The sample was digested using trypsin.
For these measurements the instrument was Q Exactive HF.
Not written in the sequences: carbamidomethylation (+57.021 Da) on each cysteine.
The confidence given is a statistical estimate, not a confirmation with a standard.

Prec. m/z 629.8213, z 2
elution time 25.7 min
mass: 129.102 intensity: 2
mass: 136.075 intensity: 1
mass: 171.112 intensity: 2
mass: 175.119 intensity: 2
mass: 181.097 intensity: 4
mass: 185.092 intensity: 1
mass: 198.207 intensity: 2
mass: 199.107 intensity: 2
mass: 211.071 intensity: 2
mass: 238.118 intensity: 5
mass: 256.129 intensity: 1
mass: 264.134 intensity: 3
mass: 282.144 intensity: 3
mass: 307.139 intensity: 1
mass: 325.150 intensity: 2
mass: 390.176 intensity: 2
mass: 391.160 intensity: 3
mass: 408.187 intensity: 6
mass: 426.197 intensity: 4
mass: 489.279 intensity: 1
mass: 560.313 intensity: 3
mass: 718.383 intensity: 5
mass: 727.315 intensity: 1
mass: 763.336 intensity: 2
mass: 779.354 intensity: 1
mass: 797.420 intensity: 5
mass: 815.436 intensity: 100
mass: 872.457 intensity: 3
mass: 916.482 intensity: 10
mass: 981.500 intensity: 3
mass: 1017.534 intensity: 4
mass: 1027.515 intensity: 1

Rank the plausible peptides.
SGPTTPSAATAAAR, probability 0.99

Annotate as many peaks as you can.
mz,ion
171.112,int. PT-CO
175.119,y1+
181.097,int. PT-H2O
185.092,int. PS
199.107,int. PT
238.118,int. GPT-H2O
256.129,int. GPT
325.150,b4-H2O+
426.197,b5-H2O+
489.279,y5+
560.313,y6+
718.383,y8+
797.420,y9-H2O+
815.436,y9+
916.482,y10+
1017.534,y11+

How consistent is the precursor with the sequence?
Computed m/z 629.8229, giving -2.6 ppm error.

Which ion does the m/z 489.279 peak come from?
The signal at m/z 489.279 corresponds to y5+, namely the last 5 residues (TAAAR), charge 1+.

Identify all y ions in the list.
y1, y5, y6, y8, y9, y10 and y11.